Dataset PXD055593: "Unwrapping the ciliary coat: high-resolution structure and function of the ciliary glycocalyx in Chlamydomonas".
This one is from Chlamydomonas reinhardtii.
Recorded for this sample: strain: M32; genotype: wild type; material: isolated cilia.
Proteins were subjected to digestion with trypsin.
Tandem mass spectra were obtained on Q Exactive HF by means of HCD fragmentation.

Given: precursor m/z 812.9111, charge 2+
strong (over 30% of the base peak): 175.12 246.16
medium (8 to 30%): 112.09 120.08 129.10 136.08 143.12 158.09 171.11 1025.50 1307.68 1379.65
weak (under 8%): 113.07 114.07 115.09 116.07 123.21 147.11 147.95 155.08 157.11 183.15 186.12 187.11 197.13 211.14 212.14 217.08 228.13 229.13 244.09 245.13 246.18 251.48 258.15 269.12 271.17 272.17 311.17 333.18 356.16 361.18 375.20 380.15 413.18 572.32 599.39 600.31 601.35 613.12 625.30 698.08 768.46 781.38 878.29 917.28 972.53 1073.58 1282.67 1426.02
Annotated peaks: 175.12 is y1 | 246.16 is y2 | 361.18 is y3 | 625.30 is y5 | 781.38 is y7 | 1025.50 is y9 | 171.11 is b2 | 228.13 is b3 | 600.31 is b6 | 1379.65 is b13 | 157.11 is y1-H2O | 158.09 is y1-NH3 | 229.13 is y2-NH3 | 143.12 is a2 | 217.08 is SE internal | 245.13 is PF internal | 258.15 is LGS internal | 380.15 is TYD internal | 112.09 is imm. R-NH3 | 120.08 is imm. F | 136.08 is imm. Y
Match: GLGSERPFGVTYDAR
Confidence: very strong
Alternatives: -
Modifications: none | Monoisotopic mass: 1623.8005 Da | Mass error: +4.4 ppm | Intensity explained: 68% | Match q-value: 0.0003 | Taxon: Chlamydomonas reinhardtii